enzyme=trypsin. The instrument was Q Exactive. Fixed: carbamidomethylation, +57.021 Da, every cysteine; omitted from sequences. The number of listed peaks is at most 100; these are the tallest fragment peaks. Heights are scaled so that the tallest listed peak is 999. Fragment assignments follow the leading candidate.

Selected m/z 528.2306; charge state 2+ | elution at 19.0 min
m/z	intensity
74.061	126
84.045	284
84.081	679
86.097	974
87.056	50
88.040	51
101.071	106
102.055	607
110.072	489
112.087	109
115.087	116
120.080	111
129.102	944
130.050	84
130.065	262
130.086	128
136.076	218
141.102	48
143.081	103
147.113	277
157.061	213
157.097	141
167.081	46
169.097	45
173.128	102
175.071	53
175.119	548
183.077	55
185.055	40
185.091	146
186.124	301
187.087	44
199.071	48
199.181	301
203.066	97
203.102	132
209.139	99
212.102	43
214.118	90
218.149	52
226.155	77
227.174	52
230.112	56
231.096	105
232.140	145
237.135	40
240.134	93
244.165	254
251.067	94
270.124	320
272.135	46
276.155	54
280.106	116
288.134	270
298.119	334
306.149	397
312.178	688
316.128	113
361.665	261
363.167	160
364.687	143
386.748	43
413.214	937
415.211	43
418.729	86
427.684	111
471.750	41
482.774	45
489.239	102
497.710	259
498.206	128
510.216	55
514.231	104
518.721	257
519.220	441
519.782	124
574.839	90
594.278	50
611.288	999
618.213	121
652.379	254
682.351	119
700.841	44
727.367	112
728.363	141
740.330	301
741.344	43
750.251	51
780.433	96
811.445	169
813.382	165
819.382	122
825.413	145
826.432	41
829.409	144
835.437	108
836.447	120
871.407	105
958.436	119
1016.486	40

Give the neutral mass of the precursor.
It comes to 1054.447 Da, via (m/z − 1.00728) × 2.

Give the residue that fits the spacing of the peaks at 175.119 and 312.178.
Peak-to-peak difference 137.059; matches histidine (H), residue mass 137.059.

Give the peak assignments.
175.119 -> y1+; 312.178 -> y2+; 514.231 -> y4+; 611.288 -> y5+; 306.149 -> y5++; 740.330 -> y6+; 316.128 -> b2+; 361.665 -> y6-H2O++; 298.119 -> b2-H2O+; 102.055 -> a1+; 288.134 -> a2+; 519.220 -> p-H2O++; 84.045 -> imm(E-H2O); 88.040 -> imm(D); 110.072 -> imm(H); 112.087 -> imm(R-NH3)

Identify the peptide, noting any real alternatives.
EWEPSDHR
Est. probability: 98%

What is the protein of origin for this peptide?
DUF1772 domain-containing protein (LMG27198_07130, A0A9W6GRK5, Methylocystis echinoides), residues 40 to 47; the same sequence is also encoded elsewhere (other genes: 2).

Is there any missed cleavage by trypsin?
Missed cleavages: none.

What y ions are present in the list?
y1, y2, y4, y5 and y6.